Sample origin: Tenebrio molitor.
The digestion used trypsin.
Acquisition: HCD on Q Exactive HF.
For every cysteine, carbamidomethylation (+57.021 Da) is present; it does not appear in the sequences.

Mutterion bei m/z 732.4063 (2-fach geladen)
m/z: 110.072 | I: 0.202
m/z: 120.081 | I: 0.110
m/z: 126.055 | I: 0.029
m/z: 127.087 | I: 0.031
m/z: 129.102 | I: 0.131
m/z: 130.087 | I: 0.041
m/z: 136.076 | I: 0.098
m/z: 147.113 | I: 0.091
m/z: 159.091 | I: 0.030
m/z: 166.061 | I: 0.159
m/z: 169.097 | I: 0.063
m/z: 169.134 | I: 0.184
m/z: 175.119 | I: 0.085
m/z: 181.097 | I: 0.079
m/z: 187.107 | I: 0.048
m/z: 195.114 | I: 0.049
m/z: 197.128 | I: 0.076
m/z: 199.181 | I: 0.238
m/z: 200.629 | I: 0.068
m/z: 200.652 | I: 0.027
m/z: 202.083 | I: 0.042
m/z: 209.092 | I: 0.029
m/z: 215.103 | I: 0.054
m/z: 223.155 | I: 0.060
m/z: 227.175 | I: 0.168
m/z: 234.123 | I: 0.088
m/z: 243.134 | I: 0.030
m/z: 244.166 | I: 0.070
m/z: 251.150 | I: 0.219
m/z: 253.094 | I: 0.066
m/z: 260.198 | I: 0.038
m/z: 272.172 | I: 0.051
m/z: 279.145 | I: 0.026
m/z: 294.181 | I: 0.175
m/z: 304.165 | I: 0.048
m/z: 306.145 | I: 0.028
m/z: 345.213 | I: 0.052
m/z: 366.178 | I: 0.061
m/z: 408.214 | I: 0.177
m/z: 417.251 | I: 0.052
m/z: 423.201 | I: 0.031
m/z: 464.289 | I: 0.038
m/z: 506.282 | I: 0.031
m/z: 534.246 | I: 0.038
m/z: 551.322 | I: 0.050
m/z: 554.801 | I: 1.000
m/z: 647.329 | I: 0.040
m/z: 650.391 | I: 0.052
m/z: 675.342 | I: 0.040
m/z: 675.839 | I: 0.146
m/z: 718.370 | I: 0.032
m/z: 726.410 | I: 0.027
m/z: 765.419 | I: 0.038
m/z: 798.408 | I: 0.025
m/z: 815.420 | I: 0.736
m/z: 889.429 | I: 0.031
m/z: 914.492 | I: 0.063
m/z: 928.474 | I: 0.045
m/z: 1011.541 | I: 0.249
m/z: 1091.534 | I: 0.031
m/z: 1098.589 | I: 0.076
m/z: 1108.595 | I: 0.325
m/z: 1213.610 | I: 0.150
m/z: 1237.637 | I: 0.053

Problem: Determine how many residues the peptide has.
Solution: It has 13 residues.

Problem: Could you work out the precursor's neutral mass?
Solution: Subtract 1.00728 from the m/z and multiply the result by 2: 1462.798 Da.

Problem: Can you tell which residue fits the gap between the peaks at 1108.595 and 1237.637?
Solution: The distance between the peaks is 129.042, which fits the residue mass of glutamate (E), 129.043.

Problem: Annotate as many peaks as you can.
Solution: 169.10 (int(PA)); 169.13 (int(PV-CO)); 175.12 (y1); 195.11 (int(PP)); 197.13 (int(PV)); 199.18 (a2); 227.18 (b2); 243.13 (int(LE)); 294.18 (int(PPV)); 408.21 (y7^2+); 534.25 (y4); 554.80 (y10^2+); 647.33 (y5); 718.37 (y6); 815.42 (y7); 914.49 (y8); 1011.54 (y9); 1108.60 (y10); 1237.64 (y11)

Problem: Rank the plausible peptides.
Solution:
1. ILEPPVPALCAQR	almost certain

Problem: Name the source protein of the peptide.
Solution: Transposase Tc1-like domain-containing protein (GEV33_004016, A0A8J6HQ92), residues 353 to 365; it is shared, with other genes numbering 1.